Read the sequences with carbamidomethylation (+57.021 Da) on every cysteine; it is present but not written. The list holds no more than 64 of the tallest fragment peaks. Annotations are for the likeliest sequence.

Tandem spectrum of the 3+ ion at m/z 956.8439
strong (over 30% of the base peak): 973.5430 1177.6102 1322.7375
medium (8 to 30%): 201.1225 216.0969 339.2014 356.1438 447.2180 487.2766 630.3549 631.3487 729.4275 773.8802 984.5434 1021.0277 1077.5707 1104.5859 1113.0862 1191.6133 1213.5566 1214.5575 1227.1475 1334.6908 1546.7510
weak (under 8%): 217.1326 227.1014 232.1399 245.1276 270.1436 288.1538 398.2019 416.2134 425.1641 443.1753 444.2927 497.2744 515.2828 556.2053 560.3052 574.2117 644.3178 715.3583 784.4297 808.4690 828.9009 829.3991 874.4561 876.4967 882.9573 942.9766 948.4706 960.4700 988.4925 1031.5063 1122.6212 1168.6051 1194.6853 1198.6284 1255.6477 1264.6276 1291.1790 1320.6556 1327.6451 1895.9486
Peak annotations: 973.54 [y9], 1177.61 [y21^2+], 1322.74 [b12], 984.54 [b9], 1546.75 [y14], 487.28 [y9^2+], 1227.15 [y22^2+], 630.35 [y6], 1021.03 [y18^2+], 1113.09 [y20^2+], 201.12 [b2], 773.88 [y14^2+], 1334.69 [y24^2+], 356.14 [internal PEE], 1191.61 [y11], 1104.59 [y10], 216.10 [internal SQ], 1077.57 [y19^2+], 729.43 [y7], 339.20 [internal PLQ], 443.18 [internal PEES], 1895.95 [b17], 1320.66 [y12], 515.28 [b5], 398.20 [b4-18], 416.21 [b4], 1194.69 [b11], 876.50 [y8], 227.10 [internal PE], 245.13 [internal PF], 942.98 [y17^2+], 1168.61 [y21-18^2+], 829.40 [y15-17^2+], 882.96 [b16^2+], 948.47 [b17^2+], 270.14 [b3-18], 288.15 [b3], 497.27 [b5-18], 988.49 [b18-17^2+], 217.13 [internal PF-28], 1291.18 [y23^2+], 444.29 [y4], 828.90 [y15-18^2+], 644.32 [b6], 232.14 [y2], 715.36 [b7]
Candidates:
1. SLSQVEALRPLQPEESMPFVGEVLGR: 90%
Formula: C126H206N34O40S
Share of listed intensity explained: 84%
Backbone bonds with an ion: 19 of 25
Observed mass: 2867.510 Da

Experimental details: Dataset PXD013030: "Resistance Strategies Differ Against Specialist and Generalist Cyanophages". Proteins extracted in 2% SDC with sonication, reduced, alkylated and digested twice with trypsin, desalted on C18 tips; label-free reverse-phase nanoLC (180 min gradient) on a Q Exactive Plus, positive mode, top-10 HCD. Sample details: organism: Synechococcus; treatment: cyanophage infection. Protease: trypsin. Tandem mass spectra were obtained by HCD.